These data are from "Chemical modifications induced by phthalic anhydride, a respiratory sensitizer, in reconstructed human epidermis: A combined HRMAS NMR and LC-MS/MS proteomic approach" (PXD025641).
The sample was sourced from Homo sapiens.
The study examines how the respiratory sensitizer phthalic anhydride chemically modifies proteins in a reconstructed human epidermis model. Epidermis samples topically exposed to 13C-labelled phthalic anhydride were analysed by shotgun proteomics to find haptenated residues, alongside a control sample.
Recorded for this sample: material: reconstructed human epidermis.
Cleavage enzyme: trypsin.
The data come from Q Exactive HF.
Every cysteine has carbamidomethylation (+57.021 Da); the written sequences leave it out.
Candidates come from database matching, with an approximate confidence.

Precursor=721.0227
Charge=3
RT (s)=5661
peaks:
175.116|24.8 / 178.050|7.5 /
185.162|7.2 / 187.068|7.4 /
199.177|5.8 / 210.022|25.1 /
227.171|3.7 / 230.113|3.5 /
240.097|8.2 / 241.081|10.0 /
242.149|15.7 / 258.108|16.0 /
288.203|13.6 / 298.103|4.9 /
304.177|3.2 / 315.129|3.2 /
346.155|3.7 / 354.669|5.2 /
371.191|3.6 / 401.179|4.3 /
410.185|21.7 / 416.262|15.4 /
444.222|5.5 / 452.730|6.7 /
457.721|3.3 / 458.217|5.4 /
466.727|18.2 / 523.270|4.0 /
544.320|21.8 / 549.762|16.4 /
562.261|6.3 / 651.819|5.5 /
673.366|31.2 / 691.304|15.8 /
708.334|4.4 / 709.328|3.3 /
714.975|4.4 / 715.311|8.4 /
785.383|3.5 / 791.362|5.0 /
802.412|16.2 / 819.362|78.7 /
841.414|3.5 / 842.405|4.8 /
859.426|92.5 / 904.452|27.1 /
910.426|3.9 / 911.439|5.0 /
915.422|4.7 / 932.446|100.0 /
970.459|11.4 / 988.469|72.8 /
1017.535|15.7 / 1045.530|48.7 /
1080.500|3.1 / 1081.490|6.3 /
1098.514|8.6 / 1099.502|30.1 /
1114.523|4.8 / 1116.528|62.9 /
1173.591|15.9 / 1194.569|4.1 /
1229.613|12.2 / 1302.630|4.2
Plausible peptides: {"FREEEQLLQEGEEQQLR": "99%"}
Modifications: none | Theoretical neutral mass: 2160.0447 Da | Precursor error: +0.7 ppm | Cleavages seen: 13 of 16 | From protein: Trichohyalin (TCHH, Q07283) | Location: 1669-1685 | Measured neutral mass: 2160.046 Da | Order taken from the database: F1-R2, L16-R17
Peak labels:
288.203  y2
416.262  y3
544.320  y4
673.366  y5
802.412  y6
859.426  y7
988.469  y8
1116.528  y9
1229.613  y10
304.177  b2
562.261  b4
691.304  b5
346.155  b5++
819.362  b6
410.185  b6++
932.446  b7
466.727  b7++
1045.530  b8
523.270  b8++
1173.591  b9
1302.630  b10
651.819  b10++
785.383  y6-NH3
841.414  y7-H2O
842.405  y7-NH3
970.459  y8-H2O
1098.514  y9-H2O
1099.502  y9-NH3
549.762  y9-H2O++
401.179  b6-H2O++
915.422  b7-NH3
457.721  b7-H2O++
458.217  b7-NH3++
791.362  a6
904.452  a7
1017.535  a8
230.113  int. EQ-CO
240.097  int. EQ-H2O
242.149  int. QL
258.108  int. EQ
315.129  int. QEG
371.191  int. EQL